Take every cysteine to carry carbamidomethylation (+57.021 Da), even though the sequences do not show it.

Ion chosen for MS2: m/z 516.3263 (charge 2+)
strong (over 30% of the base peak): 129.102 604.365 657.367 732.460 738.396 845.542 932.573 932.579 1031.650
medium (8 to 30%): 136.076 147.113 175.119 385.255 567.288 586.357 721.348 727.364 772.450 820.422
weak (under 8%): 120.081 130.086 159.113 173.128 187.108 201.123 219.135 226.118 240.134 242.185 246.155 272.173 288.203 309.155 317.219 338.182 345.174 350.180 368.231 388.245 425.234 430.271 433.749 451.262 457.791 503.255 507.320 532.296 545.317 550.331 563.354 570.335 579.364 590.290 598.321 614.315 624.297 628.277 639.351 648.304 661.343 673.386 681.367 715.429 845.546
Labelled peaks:
129.102: y1-H2O
130.086: y1-NH3
147.113: y1
159.113: a2
187.108: b2
242.185: y2-H2O
317.219: y3
345.174: internal-STVG
457.791: y9-H2O++
507.320: parent-H2O++
586.357: y6-H2O
604.365: y6
715.429: b7
732.460: y7
772.450: b8
845.546: y8
932.579: y9
1031.650: parent
Top hit: VSLKSTVGIK - confident
PTMs: none
Formula: C46H86N12O14
Calculated mass: 1030.6386 Da
Precursor mass error: -0.6 ppm
Order taken from the database: S5-V7

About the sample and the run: Organism of origin: Chlamydomonas reinhardtii. Experimental condition: material: cells, membrane-enriched pellet; treatment: UV-B; time: 16 h; medium: High Salt Medium. Proteolysis was carried out with trypsin. Source instrument: Q Exactive HF.